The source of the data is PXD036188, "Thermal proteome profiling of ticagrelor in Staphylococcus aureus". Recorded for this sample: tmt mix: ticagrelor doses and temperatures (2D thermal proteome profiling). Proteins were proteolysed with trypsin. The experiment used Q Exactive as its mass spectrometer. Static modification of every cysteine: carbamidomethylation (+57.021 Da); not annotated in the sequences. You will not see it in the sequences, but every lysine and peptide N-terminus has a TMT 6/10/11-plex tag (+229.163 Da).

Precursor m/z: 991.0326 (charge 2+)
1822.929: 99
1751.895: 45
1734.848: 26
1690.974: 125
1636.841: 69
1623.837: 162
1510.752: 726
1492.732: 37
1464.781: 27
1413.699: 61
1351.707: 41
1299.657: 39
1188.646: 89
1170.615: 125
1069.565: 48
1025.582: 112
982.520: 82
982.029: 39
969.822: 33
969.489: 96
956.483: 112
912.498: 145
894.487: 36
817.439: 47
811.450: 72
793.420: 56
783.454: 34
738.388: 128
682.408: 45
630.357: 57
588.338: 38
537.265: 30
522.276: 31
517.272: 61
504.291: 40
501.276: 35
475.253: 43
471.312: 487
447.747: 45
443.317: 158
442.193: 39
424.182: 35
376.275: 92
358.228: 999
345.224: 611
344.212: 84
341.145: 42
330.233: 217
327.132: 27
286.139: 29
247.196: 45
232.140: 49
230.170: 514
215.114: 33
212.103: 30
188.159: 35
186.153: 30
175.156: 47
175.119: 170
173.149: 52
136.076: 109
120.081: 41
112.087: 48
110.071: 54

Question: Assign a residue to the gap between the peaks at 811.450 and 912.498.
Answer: The peaks are 101.048 apart, matching threonine (T) with residue mass 101.048.

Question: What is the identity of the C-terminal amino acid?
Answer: That is arginine (R).

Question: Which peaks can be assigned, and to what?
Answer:
y1+ +R: 175.119
y2+ +G: 232.140
y3+ +I: 345.224
y5+ +GD: 517.272
y6+ +L: 630.357
y7+ +Y: 793.420
y8+ +Y: 956.483
y9+ +I: 1069.565
y10+ +T: 1170.615
y11+ +E: 1299.657
y12+ +N: 1413.699
y13+ +P: 1510.752
y14+ +L: 1623.837
b1+ +Q: 358.228
b2+ +L: 471.312
b4+ +PN: 682.408
b5+ +E: 811.450
b6+ +T: 912.498
b7+ +I: 1025.582
b8+ +Y: 1188.646
b9+ +Y: 1351.707
b10+ +L: 1464.781
b12+ +GD: 1636.841
y2-NH3+: 215.114
y13-H2O+: 1492.732
b6-H2O+: 894.487
a1+: 330.233
a2+: 443.317
a5+: 783.454
prec-H2O++: 982.029
prec-NH3++: 982.520
int PN: 212.103
int LGD: 286.139
int YY: 327.132
int PNE: 341.145
int PNET: 442.193
imm R-NH3: 112.087
imm Y: 136.076
intact tag: 230.170

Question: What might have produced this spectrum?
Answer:
- QLPNETIYYLGDIGR: 99%

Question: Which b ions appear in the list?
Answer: b1, b2, b4, b5, b6, b7, b8, b9, b10 and b12.

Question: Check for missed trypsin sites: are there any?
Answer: No missed cleavages.

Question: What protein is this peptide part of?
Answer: Glutamate racemase (murI, P63637), residues 24 to 38.

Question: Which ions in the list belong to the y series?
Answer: y1, y2, y3, y5, y6, y7, y8, y9, y10, y11, y12, y13 and y14.